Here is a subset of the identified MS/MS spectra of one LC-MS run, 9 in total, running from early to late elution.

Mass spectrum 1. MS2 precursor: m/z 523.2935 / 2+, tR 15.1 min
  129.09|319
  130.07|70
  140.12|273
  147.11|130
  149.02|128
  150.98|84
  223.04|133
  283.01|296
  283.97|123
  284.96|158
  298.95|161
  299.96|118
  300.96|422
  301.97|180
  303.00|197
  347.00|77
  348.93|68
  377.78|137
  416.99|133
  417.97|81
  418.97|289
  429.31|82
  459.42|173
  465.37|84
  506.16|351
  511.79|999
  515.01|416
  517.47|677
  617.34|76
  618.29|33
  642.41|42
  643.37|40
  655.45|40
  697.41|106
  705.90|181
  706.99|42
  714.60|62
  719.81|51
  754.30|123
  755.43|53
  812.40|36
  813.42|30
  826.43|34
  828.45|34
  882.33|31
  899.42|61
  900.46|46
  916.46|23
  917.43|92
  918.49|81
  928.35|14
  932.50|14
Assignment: KYHNVGLSK
ID confidence: high, 95%
PTMs: none | Formula: C47H76N14O13 | Precursor mass error: +0.8 ppm | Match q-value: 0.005 | Neutral mass: 1044.572 Da
Matched peaks:
- y1-H2O, 129.09
- y1, 147.11
- y3, 347.00
- y7 2+, 377.78
- b3, 429.31
- y8 2+, 459.42
- y6, 617.34
- y6 13C, 618.29
- b5, 642.41
- y7, 754.30
- y7 13C, 755.43
- b7, 812.40
- b8-NH3, 882.33
- y8, 917.43

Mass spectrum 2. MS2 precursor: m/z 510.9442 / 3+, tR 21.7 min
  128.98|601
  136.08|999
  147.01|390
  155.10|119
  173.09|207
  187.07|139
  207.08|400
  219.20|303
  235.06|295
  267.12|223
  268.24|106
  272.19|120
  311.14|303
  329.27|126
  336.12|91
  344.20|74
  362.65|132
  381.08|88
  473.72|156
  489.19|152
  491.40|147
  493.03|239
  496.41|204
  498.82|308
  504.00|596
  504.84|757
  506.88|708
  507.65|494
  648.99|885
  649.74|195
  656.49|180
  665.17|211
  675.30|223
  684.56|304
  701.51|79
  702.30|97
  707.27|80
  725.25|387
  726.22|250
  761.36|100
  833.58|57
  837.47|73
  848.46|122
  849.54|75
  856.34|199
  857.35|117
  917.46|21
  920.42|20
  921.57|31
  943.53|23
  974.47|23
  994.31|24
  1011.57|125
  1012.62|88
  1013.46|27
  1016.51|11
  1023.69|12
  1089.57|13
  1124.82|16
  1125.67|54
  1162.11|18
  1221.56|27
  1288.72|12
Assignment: YATALYSAASKEKK
ID confidence: high, 95%
PTMs: none | Formula: C69H111N17O22 | Precursor mass error: +1.2 ppm | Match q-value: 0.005 | Neutral mass: 1529.811 Da
Matched peaks:
- y1-H2O, 128.98
- imm(Y), 136.08
- y1, 147.01
- a2, 207.08
- b2, 235.06
- b3, 336.12
- y7 2+, 381.08
- b10-H2O 2+, 491.40
- p-H2O 3+, 504.84
- y12 2+, 648.99
- y13 2+, 684.56
- y7, 761.36
- y8, 848.46
- y8 13C, 849.54
- y9, 1011.57
- y9 13C, 1012.62
- y10, 1124.82

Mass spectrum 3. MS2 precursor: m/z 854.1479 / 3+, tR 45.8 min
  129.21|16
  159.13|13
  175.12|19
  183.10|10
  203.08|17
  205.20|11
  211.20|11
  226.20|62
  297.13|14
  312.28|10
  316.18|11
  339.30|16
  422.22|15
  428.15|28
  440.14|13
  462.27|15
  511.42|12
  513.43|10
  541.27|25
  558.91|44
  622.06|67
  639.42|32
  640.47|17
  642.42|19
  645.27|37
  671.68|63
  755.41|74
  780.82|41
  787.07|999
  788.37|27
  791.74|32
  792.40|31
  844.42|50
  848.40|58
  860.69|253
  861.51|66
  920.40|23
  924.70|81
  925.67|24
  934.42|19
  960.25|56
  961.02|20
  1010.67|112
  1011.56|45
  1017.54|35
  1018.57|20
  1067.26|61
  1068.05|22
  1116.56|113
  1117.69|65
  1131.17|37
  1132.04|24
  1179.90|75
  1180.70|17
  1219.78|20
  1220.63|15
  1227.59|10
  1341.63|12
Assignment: MAPGALTAKPPLAPKPGTTVASGVTAR
ID confidence: high, 90%
PTMs: none | Formula: C113H194N32O33S | Precursor mass error: +0.5 ppm | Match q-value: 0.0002 | Neutral mass: 2559.422 Da
Matched peaks:
- b5, 428.15
- b6, 541.27
- y12 2+, 558.91
- y14 2+, 671.68
- y25 3+, 787.07
- y9-NH3, 844.42
- p-H2O 3+, 848.40
- y18 2+, 860.69
- b10-H2O, 920.40
- y19 2+, 924.70
- y20 2+, 960.25
- y21 2+, 1010.67
- b11-H2O, 1017.54
- b11-H2O 13C, 1018.57
- y22 2+, 1067.26
- y12, 1116.56
- y12 13C, 1117.69
- y24 2+, 1131.17
- y25 2+, 1179.90

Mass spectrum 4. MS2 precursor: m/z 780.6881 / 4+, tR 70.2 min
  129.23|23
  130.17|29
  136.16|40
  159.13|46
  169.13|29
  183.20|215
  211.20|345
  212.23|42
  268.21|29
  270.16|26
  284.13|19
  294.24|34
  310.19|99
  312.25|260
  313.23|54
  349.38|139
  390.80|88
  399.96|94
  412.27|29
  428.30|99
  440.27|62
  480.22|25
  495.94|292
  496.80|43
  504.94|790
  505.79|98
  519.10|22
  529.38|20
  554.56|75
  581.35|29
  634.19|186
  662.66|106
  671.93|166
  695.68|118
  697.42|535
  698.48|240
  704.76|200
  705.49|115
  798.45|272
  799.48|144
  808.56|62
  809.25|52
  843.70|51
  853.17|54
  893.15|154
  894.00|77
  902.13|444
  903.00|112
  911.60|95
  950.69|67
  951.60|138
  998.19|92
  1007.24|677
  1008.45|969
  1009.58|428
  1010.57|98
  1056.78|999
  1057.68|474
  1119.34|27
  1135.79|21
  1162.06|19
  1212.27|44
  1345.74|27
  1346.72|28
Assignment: LLGATELPIVTPALRAIGNIVTGTDEQTQK
ID confidence: high, 90%
PTMs: none | Formula: C137H235N37O45 | Precursor mass error: -0.2 ppm | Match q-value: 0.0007 | Neutral mass: 3118.723 Da
Matched peaks:
- b3, 284.13
- y9, 1007.24
- y20 2+ or b21 2+, 1056.78

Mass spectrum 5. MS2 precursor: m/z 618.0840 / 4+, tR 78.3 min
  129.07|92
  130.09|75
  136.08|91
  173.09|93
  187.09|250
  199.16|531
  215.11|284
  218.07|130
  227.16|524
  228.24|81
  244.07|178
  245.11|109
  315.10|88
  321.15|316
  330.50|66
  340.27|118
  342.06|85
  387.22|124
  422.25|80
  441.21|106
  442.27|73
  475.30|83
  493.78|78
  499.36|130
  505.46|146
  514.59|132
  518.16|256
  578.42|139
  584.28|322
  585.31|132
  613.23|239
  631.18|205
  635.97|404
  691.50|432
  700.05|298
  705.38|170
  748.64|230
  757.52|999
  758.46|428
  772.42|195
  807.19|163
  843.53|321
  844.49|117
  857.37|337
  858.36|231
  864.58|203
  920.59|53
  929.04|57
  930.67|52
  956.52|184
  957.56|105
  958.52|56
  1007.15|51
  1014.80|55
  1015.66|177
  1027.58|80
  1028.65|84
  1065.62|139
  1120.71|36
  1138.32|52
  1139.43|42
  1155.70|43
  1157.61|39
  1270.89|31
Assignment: IIITGDEDVDQDQALALAIKEAK
ID confidence: very high, 99%
PTMs: none | Formula: C107H181N27O39 | Precursor mass error: +2.4 ppm | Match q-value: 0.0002 | Neutral mass: 2468.307 Da
Matched peaks:
- y1-H2O, 129.07
- a2, 199.16
- y2, 218.07
- b2, 227.16
- b3, 340.27
- y8 2+, 422.25
- b4, 441.21
- y4, 475.30
- y11 2+, 578.42
- b6, 613.23
- y12 2+, 635.97
- y13 2+, 700.05
- y14 2+ or b14 2+, 757.52
- y7, 772.42
- y15 2+, 807.19
- y8, 843.53
- y8 13C, 844.49
- b8, 857.37
- b8 13C, 858.36
- y16 2+, 864.58
- y17 2+, 929.04
- y9, 956.52
- y9 13C, 957.56
- y19 2+, 1014.80
- y10, 1027.58
- y20 2+, 1065.62
- y11, 1155.70

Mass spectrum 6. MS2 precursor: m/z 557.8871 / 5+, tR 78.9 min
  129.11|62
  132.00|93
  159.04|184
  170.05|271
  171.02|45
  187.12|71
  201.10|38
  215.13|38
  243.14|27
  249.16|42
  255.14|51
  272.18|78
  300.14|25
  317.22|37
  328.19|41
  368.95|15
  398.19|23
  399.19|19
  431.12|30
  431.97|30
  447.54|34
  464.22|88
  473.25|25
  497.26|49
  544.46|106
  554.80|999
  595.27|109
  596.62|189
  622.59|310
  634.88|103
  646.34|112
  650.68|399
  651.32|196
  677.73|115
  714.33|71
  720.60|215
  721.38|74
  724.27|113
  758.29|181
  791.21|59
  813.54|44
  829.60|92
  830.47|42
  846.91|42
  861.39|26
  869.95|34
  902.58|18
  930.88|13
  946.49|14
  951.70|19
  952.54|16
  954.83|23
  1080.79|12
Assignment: WLDVIEKDLHRQFPFHEMFAAR
ID confidence: very high, 99%
PTMs: none | Formula: C130H189N35O32S | Precursor mass error: +1.2 ppm | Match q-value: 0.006 | Neutral mass: 2784.399 Da
Matched peaks:
- a2, 272.18
- y3, 317.22
- y7 2+, 431.12
- y4, 464.22
- y5, 595.27
- y14 3+, 596.62
- y15 3+, 634.88
- y16 3+, 677.73
- y17 3+, 720.60
- y6, 724.27
- y18 3+ or b12-H2O 2+, 758.29
- y19 3+, 791.21
- y20 3+, 829.60
- y7, 861.39

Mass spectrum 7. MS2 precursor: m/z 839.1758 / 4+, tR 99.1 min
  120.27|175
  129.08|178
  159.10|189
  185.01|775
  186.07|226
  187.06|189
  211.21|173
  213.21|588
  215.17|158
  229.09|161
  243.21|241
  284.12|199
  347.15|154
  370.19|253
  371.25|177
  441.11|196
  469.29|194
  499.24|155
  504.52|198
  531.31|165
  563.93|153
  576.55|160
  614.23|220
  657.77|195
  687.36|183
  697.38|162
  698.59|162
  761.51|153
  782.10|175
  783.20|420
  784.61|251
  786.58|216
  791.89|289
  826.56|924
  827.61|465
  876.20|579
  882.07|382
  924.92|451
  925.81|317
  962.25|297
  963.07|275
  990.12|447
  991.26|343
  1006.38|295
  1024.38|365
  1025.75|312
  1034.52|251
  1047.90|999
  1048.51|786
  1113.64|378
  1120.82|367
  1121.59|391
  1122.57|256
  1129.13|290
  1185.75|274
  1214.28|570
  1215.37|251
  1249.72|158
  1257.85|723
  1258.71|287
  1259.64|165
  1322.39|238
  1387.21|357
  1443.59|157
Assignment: VLAGGALEESGEFDDLVSALRSGEVFDKDLSK
ID confidence: high, 90%
PTMs: none | Formula: C146H233N37O53 | Precursor mass error: +2.0 ppm | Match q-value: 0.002 | Neutral mass: 3352.674 Da
Matched peaks:
- imm(F), 120.27
- y1-H2O, 129.08
- a2, 185.01
- b2, 213.21
- b3, 284.12
- y3, 347.15
- a5, 370.19
- b6, 469.29
- y6-H2O, 687.36
- y14 2+, 783.20
- y15 2+, 826.56
- y16 2+, 876.20
- y24 3+, 882.07
- y25 3+, 924.92
- y18 2+, 990.12
- y29 3+, 1024.38
- y19 2+ or y30 3+, 1047.90
- b12, 1113.64
- y20 2+, 1120.82
- y21 2+, 1185.75
- y22 2+, 1214.28
- y23 2+, 1257.85
- y24 2+, 1322.39
- y26 2+, 1443.59

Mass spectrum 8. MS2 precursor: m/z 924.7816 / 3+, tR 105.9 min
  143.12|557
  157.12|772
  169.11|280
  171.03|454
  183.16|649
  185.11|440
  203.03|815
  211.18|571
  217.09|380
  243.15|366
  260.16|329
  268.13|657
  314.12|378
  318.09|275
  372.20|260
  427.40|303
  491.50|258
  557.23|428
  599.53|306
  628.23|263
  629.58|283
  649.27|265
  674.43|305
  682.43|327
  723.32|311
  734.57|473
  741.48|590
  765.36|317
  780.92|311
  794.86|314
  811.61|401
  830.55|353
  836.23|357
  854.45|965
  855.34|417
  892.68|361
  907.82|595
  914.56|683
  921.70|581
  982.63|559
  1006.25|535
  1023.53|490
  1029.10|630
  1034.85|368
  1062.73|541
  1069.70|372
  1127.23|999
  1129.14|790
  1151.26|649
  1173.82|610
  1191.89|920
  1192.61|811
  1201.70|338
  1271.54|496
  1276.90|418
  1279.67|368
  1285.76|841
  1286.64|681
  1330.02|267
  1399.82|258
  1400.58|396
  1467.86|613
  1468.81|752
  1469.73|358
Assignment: AIEQADLLQEEDESPRSVLEEMGLA
ID confidence: very high, 99%
PTMs: none | Formula: C116H190N30O46S | Precursor mass error: +2.1 ppm | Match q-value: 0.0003 | Neutral mass: 2771.323 Da
Matched peaks:
- a2, 157.12
- b2 or y2-H2O, 185.11
- y2, 203.03
- y3, 260.16
- b3, 314.12
- b6, 628.23
- y6, 649.27
- b7, 741.48
- b8, 854.45
- b8 13C, 855.34
- b9, 982.63
- b18 2+, 1006.25
- b19 2+, 1062.73
- b20 2+, 1127.23
- b21 2+, 1191.89
- y11, 1201.70
- b23 2+, 1285.76
- y13-H2O, 1399.82

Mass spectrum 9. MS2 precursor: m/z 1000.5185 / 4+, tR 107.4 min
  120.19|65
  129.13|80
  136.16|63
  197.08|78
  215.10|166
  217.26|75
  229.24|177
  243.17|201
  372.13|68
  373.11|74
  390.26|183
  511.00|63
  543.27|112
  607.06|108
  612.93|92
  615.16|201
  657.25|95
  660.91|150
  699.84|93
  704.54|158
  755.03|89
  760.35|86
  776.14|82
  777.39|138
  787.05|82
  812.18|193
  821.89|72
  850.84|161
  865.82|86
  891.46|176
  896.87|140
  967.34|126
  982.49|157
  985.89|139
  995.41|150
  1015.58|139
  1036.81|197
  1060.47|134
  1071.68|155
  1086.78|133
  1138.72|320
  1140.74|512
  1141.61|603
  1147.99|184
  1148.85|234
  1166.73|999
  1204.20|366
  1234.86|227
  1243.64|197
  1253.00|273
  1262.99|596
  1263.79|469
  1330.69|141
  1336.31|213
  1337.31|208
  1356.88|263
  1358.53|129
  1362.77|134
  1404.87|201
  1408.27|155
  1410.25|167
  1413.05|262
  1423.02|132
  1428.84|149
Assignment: ELFLGNIEQKGVFPFPEVSQHELSEINQFVGPLEK
ID confidence: high, 90%
PTMs: none | Formula: C185H280N44O55 | Precursor mass error: -0.4 ppm | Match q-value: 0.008 | Neutral mass: 3998.045 Da
Matched peaks:
- imm(F), 120.19
- y1-H2O, 129.13
- a2, 215.10
- b2, 243.17
- b3-NH3, 373.11
- b3, 390.26
- y5, 543.27
- b6-NH3, 657.25
- b14 2+, 787.05
- y23 3+, 891.46
- y28 3+, 1071.68
- y20 2+, 1140.74
- y31 3+, 1166.73
- y32 3+, 1204.20
- y22 2+, 1262.99
- y23 2+, 1336.31

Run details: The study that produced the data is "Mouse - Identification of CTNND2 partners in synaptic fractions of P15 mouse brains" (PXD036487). Biological source: Mus musculus. The sample: strain: Swiss; material: brain synaptic membrane fraction; time: postnatal day 15. Proteins were subjected to digestion with trypsin. Instrument: Orbitrap Fusion (fragmentation by HCD). Expect fragment mass errors of up to 0.5 m/z.